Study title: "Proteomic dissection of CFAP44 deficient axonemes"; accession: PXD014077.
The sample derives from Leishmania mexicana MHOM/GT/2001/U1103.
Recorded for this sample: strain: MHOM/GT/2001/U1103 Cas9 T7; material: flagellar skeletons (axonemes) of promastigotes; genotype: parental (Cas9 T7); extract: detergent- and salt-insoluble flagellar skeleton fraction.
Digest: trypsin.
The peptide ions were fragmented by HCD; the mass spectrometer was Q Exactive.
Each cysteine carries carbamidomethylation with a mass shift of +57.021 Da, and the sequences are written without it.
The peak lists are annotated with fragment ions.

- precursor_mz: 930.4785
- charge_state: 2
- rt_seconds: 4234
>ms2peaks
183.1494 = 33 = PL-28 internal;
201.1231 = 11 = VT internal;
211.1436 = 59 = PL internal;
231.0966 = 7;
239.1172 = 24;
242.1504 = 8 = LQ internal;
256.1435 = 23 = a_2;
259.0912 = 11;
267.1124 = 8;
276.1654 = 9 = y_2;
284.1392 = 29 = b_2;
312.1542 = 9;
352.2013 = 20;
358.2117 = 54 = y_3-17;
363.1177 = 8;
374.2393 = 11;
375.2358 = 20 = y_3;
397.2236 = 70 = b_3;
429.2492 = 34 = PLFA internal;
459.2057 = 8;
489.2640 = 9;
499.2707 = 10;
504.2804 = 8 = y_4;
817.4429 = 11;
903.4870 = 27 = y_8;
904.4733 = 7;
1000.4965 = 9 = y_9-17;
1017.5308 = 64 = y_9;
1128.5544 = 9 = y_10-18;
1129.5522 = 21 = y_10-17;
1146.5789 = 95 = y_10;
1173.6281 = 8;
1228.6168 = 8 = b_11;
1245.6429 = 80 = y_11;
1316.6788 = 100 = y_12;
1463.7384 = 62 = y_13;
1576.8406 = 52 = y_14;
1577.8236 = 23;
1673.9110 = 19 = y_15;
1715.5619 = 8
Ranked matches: {"WPLFAVENGTLQEVTR": 0.90}
Modified residues: none | Cleavages seen: 12 of 15 | Protein: Uncharacterized protein (LMXM_09_1510, E9AN04) | Position in protein: 403-418 | Taxon: Leishmania mexicana | Observed mass: 1858.942 Da